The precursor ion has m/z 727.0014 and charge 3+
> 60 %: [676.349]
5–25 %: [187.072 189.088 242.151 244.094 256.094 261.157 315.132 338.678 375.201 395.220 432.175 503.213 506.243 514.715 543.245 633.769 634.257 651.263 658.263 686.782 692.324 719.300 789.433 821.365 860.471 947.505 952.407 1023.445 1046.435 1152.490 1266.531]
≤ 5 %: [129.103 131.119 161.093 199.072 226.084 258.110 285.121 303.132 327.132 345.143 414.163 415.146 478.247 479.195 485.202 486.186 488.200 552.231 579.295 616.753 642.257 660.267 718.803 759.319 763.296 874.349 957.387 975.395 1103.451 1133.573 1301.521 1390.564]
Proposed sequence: LQDDADTDTAGESALPTMTAR
Conf.: 0.99
Other candidates: nothing close
Elemental formula: C87H143N25O38S
Bonds covered: 13 of 20
From protein: A-type voltage-gated potassium channel KCND2 (KCND2, Q9NZV8)
Residues: 148-168
Neutral mass: 2177.982 Da
Residues whose order the peaks leave open: L1-Q2, D3-A5, D6-T7, M18-R21
Annotated peaks: 187.072 -> internal DA | 242.151 -> b_2 | 244.094 -> internal QD | 258.110 -> internal AGE | 338.678 -> y_6 2+ | 345.143 -> internal DTAG | 395.220 -> y_7 2+ | 478.247 -> y_4 | 543.245 -> b_5 | 579.295 -> y_5 | 676.349 -> y_6 | 759.319 -> b_7 | 789.433 -> y_7 | 860.471 -> y_8 | 874.349 -> b_8 | 947.505 -> y_9 | 957.387 -> b_9-H2O | 975.395 -> b_9 | 1046.435 -> b_10 | 1103.451 -> b_11 | 1133.573 -> y_11 | 1301.521 -> b_13-H2O | 1390.564 -> b_14

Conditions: In terms of species, the sample is from Homo sapiens. Enzymatic digestion was performed using trypsin. Fragmentation type: HCD.